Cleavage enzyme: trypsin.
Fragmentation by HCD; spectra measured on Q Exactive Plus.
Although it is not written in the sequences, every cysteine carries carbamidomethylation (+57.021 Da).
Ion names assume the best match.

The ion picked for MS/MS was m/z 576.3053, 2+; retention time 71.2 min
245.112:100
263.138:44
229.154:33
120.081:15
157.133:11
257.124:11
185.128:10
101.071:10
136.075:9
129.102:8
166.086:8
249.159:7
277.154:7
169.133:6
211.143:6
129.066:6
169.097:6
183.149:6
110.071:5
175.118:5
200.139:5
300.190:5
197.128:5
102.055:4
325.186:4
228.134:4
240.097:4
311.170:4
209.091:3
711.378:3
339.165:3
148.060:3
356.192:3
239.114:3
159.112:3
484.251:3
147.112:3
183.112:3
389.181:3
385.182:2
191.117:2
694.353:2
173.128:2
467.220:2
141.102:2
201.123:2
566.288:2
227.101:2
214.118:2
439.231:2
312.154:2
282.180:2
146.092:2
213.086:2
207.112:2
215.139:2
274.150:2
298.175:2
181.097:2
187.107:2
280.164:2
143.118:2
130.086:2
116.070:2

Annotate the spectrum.
148.060 = y1; 245.112 = y2; 129.066 = b2; 257.124 = b3; 385.182 = b4; 484.251 = b5; 711.378 = b7; 227.101 = y2-H2O; 239.114 = b3-H2O; 240.097 = b3-NH3; 467.220 = b5-NH3; 694.353 = b7-NH3; 101.071 = a2; 325.186 = internal NLP; 356.192 = internal QQV; 102.055 = Imm-E

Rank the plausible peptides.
{"GAQQVNLPVPE": "very strong"}